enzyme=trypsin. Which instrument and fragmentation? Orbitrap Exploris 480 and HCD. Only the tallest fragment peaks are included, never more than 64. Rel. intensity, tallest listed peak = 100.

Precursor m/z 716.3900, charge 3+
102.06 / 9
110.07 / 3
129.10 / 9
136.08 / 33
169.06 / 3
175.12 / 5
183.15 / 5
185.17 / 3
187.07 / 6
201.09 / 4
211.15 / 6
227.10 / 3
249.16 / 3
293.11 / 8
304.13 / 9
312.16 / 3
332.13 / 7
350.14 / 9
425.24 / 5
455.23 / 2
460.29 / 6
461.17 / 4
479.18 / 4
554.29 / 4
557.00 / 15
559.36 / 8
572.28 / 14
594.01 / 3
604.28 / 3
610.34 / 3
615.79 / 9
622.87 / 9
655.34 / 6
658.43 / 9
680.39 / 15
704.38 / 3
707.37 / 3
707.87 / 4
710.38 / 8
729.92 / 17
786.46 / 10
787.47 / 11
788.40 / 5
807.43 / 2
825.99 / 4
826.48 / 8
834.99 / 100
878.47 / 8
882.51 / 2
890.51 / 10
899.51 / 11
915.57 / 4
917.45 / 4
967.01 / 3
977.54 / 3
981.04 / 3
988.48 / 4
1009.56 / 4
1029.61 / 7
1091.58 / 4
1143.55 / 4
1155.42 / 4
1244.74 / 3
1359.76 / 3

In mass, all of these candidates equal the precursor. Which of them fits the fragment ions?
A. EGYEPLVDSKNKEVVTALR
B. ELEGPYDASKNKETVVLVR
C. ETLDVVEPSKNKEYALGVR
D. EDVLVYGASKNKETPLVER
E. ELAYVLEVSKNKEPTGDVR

A - EGYEPLVDSKNKEVVTALR. The counts of b and y ions that match are 20 for A, 3 for B, 3 for C, 2 for D and 2 for E.

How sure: 0.99
Labelled peaks: 102.06 -> a1, 136.08 -> Y immonium, 169.06 -> b2-18, 175.12 -> y1, 183.15 -> internal-PL-28, 187.07 -> b2, 211.15 -> internal-PL, 227.10 -> internal-EP, 293.11 -> internal-YE, 332.13 -> b3-18, 350.14 -> b3, 425.24 -> internal-PLVD, 460.29 -> y4, 461.17 -> b4-18, 479.18 -> b4, 559.36 -> y5, 622.87 -> y11(2+), 658.43 -> y6, 680.39 -> y12(2+), 710.38 -> p-18(3+), 729.92 -> y13(2+), 786.46 -> y14(2+), 787.47 -> y7, 825.99 -> y15-18(2+), 826.48 -> y15-17(2+), 834.99 -> y15(2+), 890.51 -> y16-18(2+), 899.51 -> y16(2+), 915.57 -> y8, 981.04 -> y17(2+), 1009.56 -> y18(2+), 1029.61 -> y9, 1244.74 -> y11, 1359.76 -> y12